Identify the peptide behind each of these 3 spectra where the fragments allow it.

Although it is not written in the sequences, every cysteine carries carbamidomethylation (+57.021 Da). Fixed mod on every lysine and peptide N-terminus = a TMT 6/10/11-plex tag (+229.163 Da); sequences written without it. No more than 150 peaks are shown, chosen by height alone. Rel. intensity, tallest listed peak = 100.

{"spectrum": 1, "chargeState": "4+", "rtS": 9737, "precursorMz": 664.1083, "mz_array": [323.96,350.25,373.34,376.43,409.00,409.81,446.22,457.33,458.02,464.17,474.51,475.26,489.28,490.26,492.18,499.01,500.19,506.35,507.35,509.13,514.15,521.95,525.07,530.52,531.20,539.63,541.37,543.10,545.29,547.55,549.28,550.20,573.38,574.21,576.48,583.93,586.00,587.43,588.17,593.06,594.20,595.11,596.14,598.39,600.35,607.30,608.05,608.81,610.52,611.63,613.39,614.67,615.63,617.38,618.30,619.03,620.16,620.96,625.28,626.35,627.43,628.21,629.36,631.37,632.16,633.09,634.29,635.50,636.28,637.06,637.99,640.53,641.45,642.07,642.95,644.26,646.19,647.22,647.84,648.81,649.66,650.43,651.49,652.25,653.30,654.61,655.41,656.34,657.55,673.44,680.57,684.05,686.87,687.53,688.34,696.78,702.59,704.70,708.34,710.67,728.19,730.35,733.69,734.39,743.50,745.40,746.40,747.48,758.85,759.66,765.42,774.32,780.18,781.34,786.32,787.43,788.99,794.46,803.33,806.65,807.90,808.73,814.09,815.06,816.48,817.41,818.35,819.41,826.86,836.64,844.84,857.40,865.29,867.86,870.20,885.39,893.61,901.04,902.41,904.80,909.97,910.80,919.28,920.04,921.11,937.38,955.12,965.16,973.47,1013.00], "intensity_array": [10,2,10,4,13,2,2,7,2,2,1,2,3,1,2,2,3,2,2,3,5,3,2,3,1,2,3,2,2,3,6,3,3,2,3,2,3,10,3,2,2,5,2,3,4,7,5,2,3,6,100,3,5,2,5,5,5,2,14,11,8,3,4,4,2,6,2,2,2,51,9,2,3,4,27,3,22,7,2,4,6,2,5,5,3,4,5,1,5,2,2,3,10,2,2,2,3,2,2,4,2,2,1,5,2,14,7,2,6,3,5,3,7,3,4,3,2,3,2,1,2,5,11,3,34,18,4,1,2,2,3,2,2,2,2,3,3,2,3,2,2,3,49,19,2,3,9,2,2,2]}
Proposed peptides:
#1 GYVPVAPICTDKINAADYAR as its M+1 isotope	50%
#2 GYVPVAPICTDKIN(deam)AADYAR	50%
A deamidated peptide is hard to tell from a heavier isotope of the unmodified one.
Identified fragments for the leading candidate:
mz,ion
373.34,b5²⁺
409.00,y3
409.81,y3 M+1
595.11,y5
596.14,y5 M+1
613.39,y14³⁺
637.06,y15³⁺
646.19,b4
647.22,b4 M+1
745.40,b5
746.40,b5 M+1
780.18,y7
781.34,y7 M+1
814.09,y12²⁺
816.48,b6
817.41,b6 M+1
919.28,y14²⁺

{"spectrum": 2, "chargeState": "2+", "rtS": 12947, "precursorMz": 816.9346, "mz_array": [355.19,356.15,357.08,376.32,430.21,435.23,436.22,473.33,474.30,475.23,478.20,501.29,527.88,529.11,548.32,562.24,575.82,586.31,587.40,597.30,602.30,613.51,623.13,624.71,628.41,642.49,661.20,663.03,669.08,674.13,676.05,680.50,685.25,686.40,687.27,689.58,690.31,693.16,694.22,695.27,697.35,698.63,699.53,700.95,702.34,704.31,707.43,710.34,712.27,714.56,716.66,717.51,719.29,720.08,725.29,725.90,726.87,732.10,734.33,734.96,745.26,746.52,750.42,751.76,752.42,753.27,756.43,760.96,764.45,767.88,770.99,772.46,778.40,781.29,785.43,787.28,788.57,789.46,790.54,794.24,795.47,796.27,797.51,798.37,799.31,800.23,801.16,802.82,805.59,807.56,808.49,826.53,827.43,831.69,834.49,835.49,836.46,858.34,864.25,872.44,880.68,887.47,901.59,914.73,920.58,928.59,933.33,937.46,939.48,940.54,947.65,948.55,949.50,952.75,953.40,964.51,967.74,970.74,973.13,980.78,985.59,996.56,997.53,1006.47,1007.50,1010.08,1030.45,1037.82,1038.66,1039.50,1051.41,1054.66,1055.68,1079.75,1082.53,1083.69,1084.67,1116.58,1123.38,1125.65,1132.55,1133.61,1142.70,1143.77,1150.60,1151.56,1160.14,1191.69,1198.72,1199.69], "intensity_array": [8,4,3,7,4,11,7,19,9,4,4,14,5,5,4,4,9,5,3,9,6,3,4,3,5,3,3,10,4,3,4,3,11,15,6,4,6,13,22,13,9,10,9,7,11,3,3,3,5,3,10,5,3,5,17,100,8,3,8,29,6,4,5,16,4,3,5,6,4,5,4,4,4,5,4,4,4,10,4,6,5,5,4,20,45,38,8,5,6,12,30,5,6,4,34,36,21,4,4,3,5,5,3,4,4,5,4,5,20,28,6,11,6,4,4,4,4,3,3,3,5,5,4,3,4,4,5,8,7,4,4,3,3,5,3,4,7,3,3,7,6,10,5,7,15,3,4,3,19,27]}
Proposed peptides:
#1 SIAPVEIGSDPTAF	70%
Identified fragments:
mz,ion
430.21,b2
435.23,y4
473.33,a3
501.29,b3
694.22,y7
695.27,y7 M+1
697.35,b5
789.46,y8-H2O
790.54,y8-H2O M+1
798.37,a6
807.56,y8
826.53,b6
939.48,b7
996.56,b8
997.53,b8 M+1
1083.69,b9
1132.55,y11
1198.72,b10

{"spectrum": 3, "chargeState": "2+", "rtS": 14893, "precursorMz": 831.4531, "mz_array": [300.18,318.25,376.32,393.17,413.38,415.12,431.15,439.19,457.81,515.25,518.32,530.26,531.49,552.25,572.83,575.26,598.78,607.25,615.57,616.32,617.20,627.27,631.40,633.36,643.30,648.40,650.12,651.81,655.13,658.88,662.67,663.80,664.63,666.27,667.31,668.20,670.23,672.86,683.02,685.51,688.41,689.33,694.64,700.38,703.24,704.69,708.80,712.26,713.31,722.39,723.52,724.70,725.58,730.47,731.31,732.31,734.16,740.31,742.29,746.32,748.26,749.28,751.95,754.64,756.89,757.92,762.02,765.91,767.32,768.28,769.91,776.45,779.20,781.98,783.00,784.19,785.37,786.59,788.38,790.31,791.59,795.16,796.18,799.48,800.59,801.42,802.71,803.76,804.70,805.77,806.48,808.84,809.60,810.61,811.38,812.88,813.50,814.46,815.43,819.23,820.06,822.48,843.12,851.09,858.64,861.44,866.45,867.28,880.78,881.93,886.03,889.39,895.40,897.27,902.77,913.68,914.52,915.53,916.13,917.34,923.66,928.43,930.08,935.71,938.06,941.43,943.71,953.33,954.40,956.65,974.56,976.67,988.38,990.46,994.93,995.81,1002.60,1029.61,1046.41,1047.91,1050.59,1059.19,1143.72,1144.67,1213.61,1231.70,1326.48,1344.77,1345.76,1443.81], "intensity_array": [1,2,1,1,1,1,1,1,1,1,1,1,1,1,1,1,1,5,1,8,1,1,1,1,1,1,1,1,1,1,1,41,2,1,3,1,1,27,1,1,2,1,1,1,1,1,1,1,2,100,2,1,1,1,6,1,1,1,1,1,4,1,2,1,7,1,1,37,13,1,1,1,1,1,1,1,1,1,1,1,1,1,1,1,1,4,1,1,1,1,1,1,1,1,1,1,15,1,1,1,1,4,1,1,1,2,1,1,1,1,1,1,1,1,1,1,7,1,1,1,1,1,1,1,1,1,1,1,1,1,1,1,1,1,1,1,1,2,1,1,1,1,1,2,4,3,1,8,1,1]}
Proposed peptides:
#1 ETDLLLDDSLVSL	90%
Identified fragments:
mz,ion
616.32,y6-NH3 or b9²⁺
801.42,b5
822.48,prec-H2O²⁺
861.44,y8
914.52,b6
915.53,b6 M+1
1029.61,b7
1213.61,b9-H2O
1231.70,b9
1344.77,b10
1345.76,b10 M+1

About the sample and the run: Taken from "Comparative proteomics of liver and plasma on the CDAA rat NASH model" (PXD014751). The sample derives from Rattus norvegicus. Proteolysis was carried out with trypsin. Run on Orbitrap Fusion Lumos, fragmented with CID. The fragment scans are low resolution (about ±0.5 m/z).